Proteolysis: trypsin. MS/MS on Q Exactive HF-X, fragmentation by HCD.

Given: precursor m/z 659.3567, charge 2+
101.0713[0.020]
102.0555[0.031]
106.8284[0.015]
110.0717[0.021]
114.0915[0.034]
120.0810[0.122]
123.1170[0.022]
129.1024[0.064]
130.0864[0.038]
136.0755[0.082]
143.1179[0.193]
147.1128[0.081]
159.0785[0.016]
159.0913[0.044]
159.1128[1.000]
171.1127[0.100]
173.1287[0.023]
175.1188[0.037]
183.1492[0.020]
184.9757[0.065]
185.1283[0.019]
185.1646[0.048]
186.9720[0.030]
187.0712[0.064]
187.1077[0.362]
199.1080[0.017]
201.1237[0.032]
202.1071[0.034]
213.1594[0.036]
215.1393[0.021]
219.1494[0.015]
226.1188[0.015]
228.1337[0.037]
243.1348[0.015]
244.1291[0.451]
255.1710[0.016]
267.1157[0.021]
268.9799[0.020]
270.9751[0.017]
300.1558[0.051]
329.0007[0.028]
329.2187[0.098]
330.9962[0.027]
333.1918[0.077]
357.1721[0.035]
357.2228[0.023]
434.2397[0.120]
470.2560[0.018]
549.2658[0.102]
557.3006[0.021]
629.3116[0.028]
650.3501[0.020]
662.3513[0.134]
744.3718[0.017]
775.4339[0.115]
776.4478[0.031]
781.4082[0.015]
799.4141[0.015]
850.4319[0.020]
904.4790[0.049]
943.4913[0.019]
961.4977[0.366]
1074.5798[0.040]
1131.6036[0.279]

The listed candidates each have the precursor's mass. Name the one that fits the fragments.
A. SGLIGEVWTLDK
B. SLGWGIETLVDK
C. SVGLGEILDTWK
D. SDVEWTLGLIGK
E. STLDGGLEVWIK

Best fit: C
In terms of matched b and y ions, the counts are 4 for A, 2 for B, 12 for C, 1 for D and 1 for E.

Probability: 0.99
Annotation: 147.1128 [y1+], 333.1918 [y2+], 434.2397 [y3+], 549.2658 [y4+], 662.3513 [y5+], 775.4339 [y6+], 904.4790 [y7+], 961.4977 [y8+], 1074.5798 [y9+], 1131.6036 [y10+], 187.1077 [b2+], 244.1291 [b3+], 129.1024 [y1-H2O+], 130.0864 [y1-NH3+], 943.4913 [y8-H2O+], 557.3006 [y10-H2O++], 226.1188 [b3-H2O+], 159.1128 [a2+], 650.3501 [p-H2O++], 143.1179 [int GL-CO], 171.1127 [int GL], 187.0712 [int GE], 215.1393 [int EI-CO], 228.1337 [int GLG], 243.1348 [int EI], 300.1558 [int LGE], 102.0555 [imm E], 159.0913 [imm W]